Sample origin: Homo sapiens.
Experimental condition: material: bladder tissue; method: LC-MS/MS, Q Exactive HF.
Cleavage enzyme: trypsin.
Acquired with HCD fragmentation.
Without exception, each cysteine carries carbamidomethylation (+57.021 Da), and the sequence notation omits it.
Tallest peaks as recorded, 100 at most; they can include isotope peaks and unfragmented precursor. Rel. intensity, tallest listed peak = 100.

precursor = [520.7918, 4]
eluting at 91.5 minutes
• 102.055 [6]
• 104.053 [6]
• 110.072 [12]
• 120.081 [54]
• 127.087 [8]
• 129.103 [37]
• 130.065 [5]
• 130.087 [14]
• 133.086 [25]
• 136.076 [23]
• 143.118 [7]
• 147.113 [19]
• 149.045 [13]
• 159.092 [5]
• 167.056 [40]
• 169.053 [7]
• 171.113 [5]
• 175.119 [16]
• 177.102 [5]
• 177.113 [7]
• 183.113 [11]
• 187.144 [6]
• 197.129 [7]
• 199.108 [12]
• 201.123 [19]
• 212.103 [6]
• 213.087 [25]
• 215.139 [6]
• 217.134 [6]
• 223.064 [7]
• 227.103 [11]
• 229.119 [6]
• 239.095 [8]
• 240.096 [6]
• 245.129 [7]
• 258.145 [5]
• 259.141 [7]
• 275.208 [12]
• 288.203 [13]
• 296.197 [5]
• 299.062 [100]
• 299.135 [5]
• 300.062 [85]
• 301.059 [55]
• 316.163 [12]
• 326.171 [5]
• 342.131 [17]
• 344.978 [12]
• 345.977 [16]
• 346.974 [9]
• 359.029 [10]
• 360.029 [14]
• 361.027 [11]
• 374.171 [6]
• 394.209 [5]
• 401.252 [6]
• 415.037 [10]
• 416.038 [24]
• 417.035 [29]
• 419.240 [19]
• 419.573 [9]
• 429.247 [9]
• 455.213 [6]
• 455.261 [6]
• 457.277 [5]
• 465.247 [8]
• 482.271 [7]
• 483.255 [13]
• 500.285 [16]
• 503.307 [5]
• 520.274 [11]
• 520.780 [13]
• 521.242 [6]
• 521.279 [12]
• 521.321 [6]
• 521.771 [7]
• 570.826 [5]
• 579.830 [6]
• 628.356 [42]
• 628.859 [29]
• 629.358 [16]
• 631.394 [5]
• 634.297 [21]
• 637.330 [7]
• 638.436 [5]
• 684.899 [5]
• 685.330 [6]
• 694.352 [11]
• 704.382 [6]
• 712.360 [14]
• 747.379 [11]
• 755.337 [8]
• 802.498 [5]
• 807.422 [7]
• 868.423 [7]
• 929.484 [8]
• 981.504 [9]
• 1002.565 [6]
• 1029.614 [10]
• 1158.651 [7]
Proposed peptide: (carb)-SKGLAPDLPEDLYHLIKK [confident, 99%]
Formula: C95H154N24O28
Calculated monoisotopic mass: 2079.1364 Da
Precursor mass error: +0.8 ppm
Explained intensity: 31%
Cleavages seen: 12 of 17
From protein: Small ribosomal subunit protein uS15 (RPS13, P62277)
Residues: 77-94
Species: Homo sapiens
Neutral mass: 2079.138 Da
Identified fragments: 102.06 (imm(E)), 110.07 (imm(H)), 129.10 (y1-H2O), 130.09 (y1-NH3), 136.08 (imm(Y)), 147.11 (y1), 259.14 (b2), 275.21 (y2), 299.14 (b3-NH3), 316.16 (b3), 326.17 (internal PDL), 342.13 (internal PED), 401.25 (y6++), 419.24 (y10+++), 419.57 (y10+++ M+1), 429.25 (b4), 455.21 (internal DLPE), 482.27 (b5-H2O), 483.26 (b5-NH3), 500.29 (b5), 570.83 (y9-H2O++), 579.83 (y9++), 628.36 (y10++), 628.86 (y10++ M+1), 629.36 (y10++ M+2), 638.44 (y5), 684.90 (y11++), 694.35 (b7-H2O), 712.36 (b7), 755.34 (internal PEDLYH), 1029.61 (y8), 1158.65 (y9)